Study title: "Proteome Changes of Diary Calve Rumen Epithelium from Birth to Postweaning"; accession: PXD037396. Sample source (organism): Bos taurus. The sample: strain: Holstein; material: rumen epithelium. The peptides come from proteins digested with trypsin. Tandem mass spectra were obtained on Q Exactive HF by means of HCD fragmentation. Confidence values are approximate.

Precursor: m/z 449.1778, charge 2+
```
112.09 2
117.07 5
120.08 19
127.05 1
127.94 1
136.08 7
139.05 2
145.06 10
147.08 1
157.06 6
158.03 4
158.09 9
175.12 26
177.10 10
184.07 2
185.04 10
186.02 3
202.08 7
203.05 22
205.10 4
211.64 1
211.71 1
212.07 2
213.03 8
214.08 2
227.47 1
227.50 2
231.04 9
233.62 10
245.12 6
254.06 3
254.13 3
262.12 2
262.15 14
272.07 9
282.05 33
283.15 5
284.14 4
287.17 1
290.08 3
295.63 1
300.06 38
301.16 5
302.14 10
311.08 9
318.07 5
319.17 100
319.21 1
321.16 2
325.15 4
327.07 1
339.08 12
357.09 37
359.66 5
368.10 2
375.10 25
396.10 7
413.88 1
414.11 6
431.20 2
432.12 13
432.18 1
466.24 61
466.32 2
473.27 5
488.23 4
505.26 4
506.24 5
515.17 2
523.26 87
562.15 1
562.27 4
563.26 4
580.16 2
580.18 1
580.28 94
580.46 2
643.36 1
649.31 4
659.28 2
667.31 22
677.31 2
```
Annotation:
ion	m/z
R-NH3 immonium	112.09
SG-CO internal	117.07
F immonium	120.08
SG-H2O internal	127.05
SG internal	145.06
y1-NH3+	158.09
y1+	175.12
SGG-H2O internal	184.07
SGG internal	202.08
a2+	203.05
b2-H2O+	213.03
b2+	231.04
y4++	233.62
y2-NH3+	245.12
y2+	262.15
a3+	290.08
b3-H2O+	300.06
y3-H2O+	301.16
y3-NH3+	302.14
b3+	318.07
y3+	319.17
y7-H2O++	325.15
b4-H2O+	357.09
b4+	375.10
b5-H2O+	414.11
b5+	432.12
y4+	466.24
y5-NH3+	506.24
y5+	523.26
y6-H2O+	562.27
y6+	580.28
y7-H2O+	649.31
y7+	667.31
Leading candidate: C(pyrocam)SSGGFGSR (0.75) or none of these (0.25)
Precursor neutral mass: 896.341 Da